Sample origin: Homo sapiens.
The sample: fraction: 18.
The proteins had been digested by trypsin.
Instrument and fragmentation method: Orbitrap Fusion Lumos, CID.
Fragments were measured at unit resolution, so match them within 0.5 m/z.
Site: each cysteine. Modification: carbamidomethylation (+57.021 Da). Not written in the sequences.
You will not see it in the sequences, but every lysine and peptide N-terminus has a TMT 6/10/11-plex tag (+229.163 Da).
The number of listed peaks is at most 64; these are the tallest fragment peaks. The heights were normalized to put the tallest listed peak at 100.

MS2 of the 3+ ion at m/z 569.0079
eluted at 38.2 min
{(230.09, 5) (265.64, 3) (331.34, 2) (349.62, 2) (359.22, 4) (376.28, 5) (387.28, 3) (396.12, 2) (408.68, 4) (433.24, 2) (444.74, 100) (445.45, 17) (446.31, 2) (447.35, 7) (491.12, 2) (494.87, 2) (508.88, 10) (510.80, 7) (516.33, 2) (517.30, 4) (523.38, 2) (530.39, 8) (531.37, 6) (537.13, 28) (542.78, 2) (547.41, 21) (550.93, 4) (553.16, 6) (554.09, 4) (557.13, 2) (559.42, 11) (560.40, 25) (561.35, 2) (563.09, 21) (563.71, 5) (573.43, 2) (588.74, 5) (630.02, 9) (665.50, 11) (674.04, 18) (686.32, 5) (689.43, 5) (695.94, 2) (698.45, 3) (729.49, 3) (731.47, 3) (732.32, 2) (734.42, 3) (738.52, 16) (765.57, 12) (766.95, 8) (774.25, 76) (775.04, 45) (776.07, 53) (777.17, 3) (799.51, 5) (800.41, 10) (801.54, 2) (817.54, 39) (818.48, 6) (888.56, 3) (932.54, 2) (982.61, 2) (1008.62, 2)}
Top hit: EGKDQELAK
Conf.: secure
Mods: only the fixed ones
Monoisotopic mass: 1704.0026 Da
Precursor mass error: -0.4 ppm
Matched intensity: 41%
Order taken from the database: G2-K3
Annotated peaks: 359.22 b1+ | 376.28 y1+ | 444.74 b4++ | 447.35 y2+ | 508.88 b5++ | 560.40 y3+ | 561.35 y3+ 13C | 563.09 precursor-H2O+++ | 573.43 b6++ | 630.02 b7++ | 665.50 b8++ | 674.04 y8++ | 689.43 y4+ | 800.41 y5-NH3+ | 801.54 y5-NH3+ 13C | 817.54 y5+ | 818.48 y5+ 13C | 888.56 b4+ | 932.54 y6+